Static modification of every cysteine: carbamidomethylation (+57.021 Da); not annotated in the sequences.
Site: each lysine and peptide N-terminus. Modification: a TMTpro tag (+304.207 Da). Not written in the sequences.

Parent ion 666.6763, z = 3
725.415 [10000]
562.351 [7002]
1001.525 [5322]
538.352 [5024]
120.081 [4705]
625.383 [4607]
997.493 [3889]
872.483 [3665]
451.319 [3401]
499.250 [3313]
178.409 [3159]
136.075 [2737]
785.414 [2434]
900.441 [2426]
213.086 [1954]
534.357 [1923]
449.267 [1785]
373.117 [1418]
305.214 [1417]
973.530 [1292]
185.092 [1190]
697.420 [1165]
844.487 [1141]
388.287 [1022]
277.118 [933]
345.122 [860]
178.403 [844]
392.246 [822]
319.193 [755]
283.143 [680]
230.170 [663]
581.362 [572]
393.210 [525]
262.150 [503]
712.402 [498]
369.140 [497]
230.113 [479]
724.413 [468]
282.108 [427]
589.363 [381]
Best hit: SGIYFEPDCSSK, confident, 99%
Mods: only the fixed ones | Chemical formula: C76[13C]14H138N16[15N]4O28S | Theoretical neutral mass: 1997.0061 Da | Mass error: +0.5 ppm | Matched intensity: 86% | Bonds covered: 11 of 11 | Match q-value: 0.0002 | Taxon: Homo sapiens | Order not fixed by the main ion series: none
Fragment assignments: y1 451.319; y2 538.352; y3 625.383; y4 785.414; y4^2+ 393.210; y5 900.441; y6 997.493; y6^2+ 499.250; b1 392.246; b2 449.267; b3 562.351; b4 725.415; b5 872.483; b6 1001.525; a3 534.357; a4 697.420; a5 844.487; a6 973.530; PD-CO internal 185.092; PD internal 213.086; FE internal 277.118; PDC internal 373.117; immonium F 120.081; immonium Y 136.075; intact tag 305.214

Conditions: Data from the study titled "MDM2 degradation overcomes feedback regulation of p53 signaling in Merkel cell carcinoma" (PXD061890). The sample analysed here came from Homo sapiens. Proteins were proteolysed with trypsin. Fragmentation: HCD; instrument: Orbitrap Fusion Lumos.